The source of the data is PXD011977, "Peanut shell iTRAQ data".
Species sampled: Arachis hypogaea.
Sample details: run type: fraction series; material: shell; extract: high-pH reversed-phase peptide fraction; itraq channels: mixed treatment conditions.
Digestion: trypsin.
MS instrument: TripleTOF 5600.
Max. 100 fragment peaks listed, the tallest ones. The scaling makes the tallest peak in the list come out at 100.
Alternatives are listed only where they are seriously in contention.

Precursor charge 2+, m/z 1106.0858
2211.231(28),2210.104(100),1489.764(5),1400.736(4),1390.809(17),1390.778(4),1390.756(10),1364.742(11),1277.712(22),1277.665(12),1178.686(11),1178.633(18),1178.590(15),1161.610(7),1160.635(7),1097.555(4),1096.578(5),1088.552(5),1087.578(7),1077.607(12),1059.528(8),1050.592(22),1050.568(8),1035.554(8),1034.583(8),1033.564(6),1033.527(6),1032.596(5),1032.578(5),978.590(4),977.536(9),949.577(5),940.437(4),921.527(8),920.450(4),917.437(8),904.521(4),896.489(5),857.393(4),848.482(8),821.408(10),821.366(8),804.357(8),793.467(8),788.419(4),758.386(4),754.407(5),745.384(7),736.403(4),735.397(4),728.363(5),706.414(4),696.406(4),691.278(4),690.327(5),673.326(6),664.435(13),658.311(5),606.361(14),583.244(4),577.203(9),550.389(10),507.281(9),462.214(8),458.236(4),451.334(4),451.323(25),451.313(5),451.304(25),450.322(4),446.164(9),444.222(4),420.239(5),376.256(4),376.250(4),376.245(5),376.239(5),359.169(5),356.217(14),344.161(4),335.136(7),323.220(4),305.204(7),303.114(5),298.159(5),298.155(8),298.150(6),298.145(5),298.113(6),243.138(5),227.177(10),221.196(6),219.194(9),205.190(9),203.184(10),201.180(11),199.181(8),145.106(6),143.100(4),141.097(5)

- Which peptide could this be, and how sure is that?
  LLEYGNMLVQEQENVK[iTRAQ8plex]
Chance of being right: 0.99
Not ruled out: nothing close

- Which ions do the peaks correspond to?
  199.181 a2, 227.177 b2, 303.114 int GNM, 335.136 int YGN, 356.217 b3, 451.323 y1, 550.389 y2, 664.435 y3, 673.326 b6-NH3, 793.467 y4, 804.357 b7-NH3, 904.521 y5-NH3, 917.437 b8-NH3, 921.527 y5, 1032.578 y6-H2O, 1033.527 b9, 1033.564 y6-NH3, 1050.568 y6, 1097.555 prec-NH3^2+, 1160.635 y7-H2O, 1161.610 b10, 1178.633 y7, 1277.712 y8, 1390.778 y9

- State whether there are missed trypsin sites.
  Count: 0.